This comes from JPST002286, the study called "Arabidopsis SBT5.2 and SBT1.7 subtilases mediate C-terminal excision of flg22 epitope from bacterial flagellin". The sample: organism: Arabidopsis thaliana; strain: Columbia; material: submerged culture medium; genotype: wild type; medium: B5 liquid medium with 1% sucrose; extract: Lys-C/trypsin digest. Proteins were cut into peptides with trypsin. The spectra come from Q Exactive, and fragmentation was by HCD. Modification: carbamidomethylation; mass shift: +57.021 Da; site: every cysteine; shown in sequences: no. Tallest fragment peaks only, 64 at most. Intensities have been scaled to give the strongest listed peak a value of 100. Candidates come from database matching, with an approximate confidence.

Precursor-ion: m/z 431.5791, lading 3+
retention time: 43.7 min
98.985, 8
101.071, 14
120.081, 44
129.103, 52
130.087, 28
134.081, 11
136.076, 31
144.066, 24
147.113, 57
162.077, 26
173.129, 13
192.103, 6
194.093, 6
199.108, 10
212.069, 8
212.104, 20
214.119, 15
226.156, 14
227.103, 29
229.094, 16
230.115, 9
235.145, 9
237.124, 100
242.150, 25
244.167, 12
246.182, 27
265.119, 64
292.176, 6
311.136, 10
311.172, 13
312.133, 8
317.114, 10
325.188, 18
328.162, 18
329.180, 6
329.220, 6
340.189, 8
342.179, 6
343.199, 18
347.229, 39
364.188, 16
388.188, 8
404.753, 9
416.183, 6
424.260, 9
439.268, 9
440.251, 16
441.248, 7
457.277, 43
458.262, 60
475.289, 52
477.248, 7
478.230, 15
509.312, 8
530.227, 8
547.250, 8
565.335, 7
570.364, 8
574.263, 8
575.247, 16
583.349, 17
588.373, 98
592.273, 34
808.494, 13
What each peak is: 147.113 is y1; 246.182 is y2; 347.229 is y3; 475.289 is y4; 588.373 is y5; 265.119 is b2; 364.188 is b3; 478.230 is b4; 592.273 is b5; 129.103 is y1-H2O; 130.087 is y1-NH3; 329.220 is y3-H2O; 457.277 is y4-H2O; 458.262 is y4-NH3; 570.364 is y5-H2O; 574.263 is b5-H2O; 575.247 is b5-NH3; 237.124 is a2; 212.104 is internal QT-H2O; 214.119 is internal VN; 229.094 is internal NN; 230.115 is internal QT; 242.150 is internal IQ; 311.172 is internal QTV-H2O; 325.188 is internal IQT-H2O; 328.162 is internal VNN; 329.180 is internal QTV; 342.179 is internal NNL; 343.199 is internal IQT; 441.248 is internal VNNL; 101.071 is Imm-Q; 136.076 is Imm-Y
Plausible peptides:
#1 TYVNNLIQTVK	0.99
Modified residues: none
Formula: C58H97N15O18
Intensity explained: 71%
Stretches of unproven order: T1-Y2